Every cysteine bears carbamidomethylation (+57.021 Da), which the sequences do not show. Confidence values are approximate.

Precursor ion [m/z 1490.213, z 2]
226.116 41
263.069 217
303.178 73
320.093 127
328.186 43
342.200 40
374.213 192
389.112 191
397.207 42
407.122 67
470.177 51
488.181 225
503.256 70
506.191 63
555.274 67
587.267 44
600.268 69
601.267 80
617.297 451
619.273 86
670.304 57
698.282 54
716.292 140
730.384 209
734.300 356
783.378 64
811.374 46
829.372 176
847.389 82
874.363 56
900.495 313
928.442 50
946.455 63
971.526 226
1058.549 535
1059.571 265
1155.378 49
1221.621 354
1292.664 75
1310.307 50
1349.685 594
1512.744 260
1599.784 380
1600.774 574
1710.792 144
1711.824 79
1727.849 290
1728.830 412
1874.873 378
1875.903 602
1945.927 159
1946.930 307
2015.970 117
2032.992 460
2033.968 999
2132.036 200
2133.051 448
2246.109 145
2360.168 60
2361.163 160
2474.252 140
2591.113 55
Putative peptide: M(ox)DGSVLDIVSAFQ(deam)SYGAYSAGLINEAQR, probability 0.60; else M(ox)DGSVLDIVSAFQSYGAYSAGLINEAQR selected as M+1, probability 0.25
Protein: dihydroxy-acid dehydratase (CHLRE_03g206600v5, A8IX80)
Protein's organism: Chlamydomonas reinhardtii
Interpreted peaks for the leading candidate: b2 = 263.069, y2 = 303.178, b3 = 320.093, internal-VLD = 328.186, internal-LDI = 342.200, y3 = 374.213, b4-H2O = 389.112, b4 = 407.122, b5-H2O = 488.181, y4 = 503.256, b5 = 506.191, b6-CH4SO = 555.274, y5-NH3 = 600.268, b6-H2O = 601.267, y5 = 617.297, b6 = 619.273, b7-CH4SO = 670.304, b7-H2O = 716.292, y6 = 730.384, b7 = 734.300, b8-H2O = 829.372, b8 = 847.389, y8 = 900.495, b9-H2O = 928.442, b9 = 946.455, y9 = 971.526, y10 = 1058.549, y11 = 1221.621, y12 = 1292.664, y13 = 1349.685, y14 = 1512.744, y15 = 1599.784, y15+i = 1600.774, y16-H2O = 1710.792, y16-NH3 = 1711.824, y16 = 1728.830, y17 = 1875.903, y18 = 1946.930, y19-H2O = 2015.970, y19 = 2033.968, y20 = 2133.051, y21 = 2246.109, y22 = 2361.163, y23 = 2474.252

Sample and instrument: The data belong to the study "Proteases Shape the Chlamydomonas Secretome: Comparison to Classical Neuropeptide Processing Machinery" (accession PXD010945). The sample was obtained from Chlamydomonas reinhardtii. Soluble secretome of mating Chlamydomonas reinhardtii gametes (plus and minus mixed) was analysed to find proteases and cleaved extracellular matrix proteins such as pherophorins. Proteins were fractionated by SDS-PAGE gel slices and identified by LC-MS/MS. Runs are replicate secretome preparations without a comparison between conditions. Sample conditions: material: soluble secretome of mating gametes; extract: SDS-PAGE gel slice, tryptic digest. Digestion enzyme: trypsin. Instrument used: Orbitrap Fusion.